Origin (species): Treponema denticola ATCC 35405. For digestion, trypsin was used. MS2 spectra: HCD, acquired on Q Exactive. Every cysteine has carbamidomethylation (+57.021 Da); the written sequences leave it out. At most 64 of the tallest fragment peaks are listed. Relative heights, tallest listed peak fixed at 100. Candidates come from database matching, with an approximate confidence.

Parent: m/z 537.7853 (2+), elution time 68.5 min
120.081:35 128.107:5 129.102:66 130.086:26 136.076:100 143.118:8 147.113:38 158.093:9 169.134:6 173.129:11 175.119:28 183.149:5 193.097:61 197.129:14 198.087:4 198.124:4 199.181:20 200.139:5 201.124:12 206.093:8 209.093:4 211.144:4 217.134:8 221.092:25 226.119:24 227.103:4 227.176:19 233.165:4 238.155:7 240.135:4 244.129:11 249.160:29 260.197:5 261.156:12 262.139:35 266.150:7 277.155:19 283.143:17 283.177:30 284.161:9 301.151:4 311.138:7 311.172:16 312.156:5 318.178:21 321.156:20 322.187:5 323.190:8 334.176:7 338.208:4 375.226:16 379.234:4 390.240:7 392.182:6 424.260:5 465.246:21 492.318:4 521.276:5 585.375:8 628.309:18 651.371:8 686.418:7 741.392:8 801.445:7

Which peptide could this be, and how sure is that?
#1 GYLIYFGNK | 0.99

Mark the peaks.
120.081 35 immonium F
128.107 5 unknown
129.102 66 y1-H2O
130.086 26 y1-NH3
136.076 100 immonium Y
143.118 8 unknown
147.113 38 y1
158.093 9 unknown
169.134 6 unknown
173.129 11 unknown
175.119 28 unknown
183.149 5 unknown
193.097 61 a2
197.129 14 unknown
198.087 4 unknown
198.124 4 unknown
199.181 20 int LI-CO
200.139 5 unknown
201.124 12 unknown
206.093 8 unknown
209.093 4 unknown
211.144 4 unknown
217.134 8 unknown
221.092 25 b2
226.119 24 unknown
227.103 4 unknown
227.176 19 int LI
233.165 4 unknown
238.155 7 unknown
240.135 4 unknown
244.129 11 y2-NH3
249.160 29 int YL-CO
260.197 5 unknown
261.156 12 y2
262.139 35 unknown
266.150 7 unknown
277.155 19 int YL
283.143 17 int YF-CO
283.177 30 unknown
284.161 9 unknown
301.151 4 y3-NH3
311.138 7 int YF
311.172 16 unknown
312.156 5 unknown
318.178 21 y3
321.156 20 unknown
322.187 5 unknown
323.190 8 unknown
334.176 7 b3
338.208 4 unknown
375.226 16 unknown
379.234 4 unknown
390.240 7 int YLI
392.182 6 unknown
424.260 5 unknown
465.246 21 y4
492.318 4 unknown
521.276 5 unknown
585.375 8 unknown
628.309 18 y5
651.371 8 unknown
686.418 7 unknown
741.392 8 y6
801.445 7 unknown

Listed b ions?
b2 and b3.

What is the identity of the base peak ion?
The identity of the m/z 136.076 peak is immonium Y: the immonium ion of tyrosine.

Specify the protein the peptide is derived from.
Fibronectin type III domain protein (TDE_0446, Q73QJ7), residues 424 to 432.